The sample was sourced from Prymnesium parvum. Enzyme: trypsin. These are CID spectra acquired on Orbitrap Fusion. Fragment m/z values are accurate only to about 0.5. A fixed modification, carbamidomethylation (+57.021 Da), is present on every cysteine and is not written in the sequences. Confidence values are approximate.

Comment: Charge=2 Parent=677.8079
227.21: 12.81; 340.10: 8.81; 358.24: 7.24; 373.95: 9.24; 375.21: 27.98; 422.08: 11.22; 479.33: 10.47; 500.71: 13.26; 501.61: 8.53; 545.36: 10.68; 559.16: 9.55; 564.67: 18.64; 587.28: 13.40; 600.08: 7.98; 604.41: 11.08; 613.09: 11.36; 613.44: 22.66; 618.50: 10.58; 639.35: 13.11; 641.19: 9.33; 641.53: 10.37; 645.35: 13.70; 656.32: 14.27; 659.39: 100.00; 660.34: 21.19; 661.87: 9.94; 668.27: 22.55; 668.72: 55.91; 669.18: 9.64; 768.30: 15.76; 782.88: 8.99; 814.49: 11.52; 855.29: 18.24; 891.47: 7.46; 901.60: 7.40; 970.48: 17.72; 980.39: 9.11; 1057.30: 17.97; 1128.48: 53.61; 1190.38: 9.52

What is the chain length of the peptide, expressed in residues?
The peptide has 13 residues.

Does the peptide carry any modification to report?
No.

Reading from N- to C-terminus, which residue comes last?
Lysine (K)

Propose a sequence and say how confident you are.
LLASDSSSATCDK - firm

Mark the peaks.
668.72: precursor-H2O^2
1128.48: y(11)
564.67: y(11)^2
855.29: y(8)
1057.30: y(10)
970.48: y(9)
768.30: y(7)
656.32: b(7)-H2O
587.28: b(6)
227.21: b(2)
814.49: b(9)-H2O
422.08: y(3)
1190.38: b(12)-H2O

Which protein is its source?
DNA-directed RNA polymerase subunit beta (AB1Y20_014087, A0AB34IFF0), residues 855 to 867.

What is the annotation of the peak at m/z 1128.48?
What appears at m/z 1128.48 is y(11), namely the last 11 residues (ASDSSSATCDK), charge 1+.

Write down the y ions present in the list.
y3, y7, y8, y9, y10 and y11.

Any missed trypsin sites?
None.